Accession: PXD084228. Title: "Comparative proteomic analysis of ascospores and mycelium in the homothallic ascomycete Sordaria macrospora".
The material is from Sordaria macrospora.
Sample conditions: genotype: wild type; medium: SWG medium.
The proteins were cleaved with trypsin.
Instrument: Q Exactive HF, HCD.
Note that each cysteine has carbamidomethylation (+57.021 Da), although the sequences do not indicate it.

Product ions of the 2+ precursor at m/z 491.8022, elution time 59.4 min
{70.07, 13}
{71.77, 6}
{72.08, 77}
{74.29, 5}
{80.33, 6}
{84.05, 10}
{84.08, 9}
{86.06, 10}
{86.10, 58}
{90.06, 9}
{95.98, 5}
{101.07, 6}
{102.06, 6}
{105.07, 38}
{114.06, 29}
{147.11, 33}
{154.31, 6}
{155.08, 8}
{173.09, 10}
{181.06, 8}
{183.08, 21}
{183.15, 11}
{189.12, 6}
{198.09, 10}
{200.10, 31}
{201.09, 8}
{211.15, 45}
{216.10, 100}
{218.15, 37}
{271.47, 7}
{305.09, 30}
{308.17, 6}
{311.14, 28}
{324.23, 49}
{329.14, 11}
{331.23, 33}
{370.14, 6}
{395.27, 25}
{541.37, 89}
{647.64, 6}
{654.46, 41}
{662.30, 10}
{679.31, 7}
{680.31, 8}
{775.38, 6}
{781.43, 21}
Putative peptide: (+42.01)-ASQLPLLAK - 0.99
Mods: acetylation on the N-terminus
Chemical formula: C45H79N11O13
Monoisotopic mass: 981.5859 Da
Share of listed intensity explained: 68%
Backbone bonds with an ion: 7 of 8
Source protein: Nudix hydrolase domain-containing protein (SMACR_00549, A0A8S8ZXD2)
Organism: Sordaria macrospora
Precursor neutral mass: 981.590 Da
Explained peaks: y1 (147.11) | y2 (218.15) | y3 (331.23) | y5 (541.37) | y6 (654.46) | b1 (114.06) | b2 (201.09) | b3 (329.14) | b2-H2O (183.08) | b3-H2O (311.14) | a1 (86.06) | a2 (173.09) | internal LP-CO (183.15) | internal SQ-H2O (198.09) | internal LP (211.15) | internal SQ (216.10) | internal LPL (324.23) | internal PLLA (395.27) | imm(P) (70.07) | imm(Q-NH3) (84.05) | imm(K-NH3) (84.08) | imm(L/I) (86.10) | imm(Q) (101.07)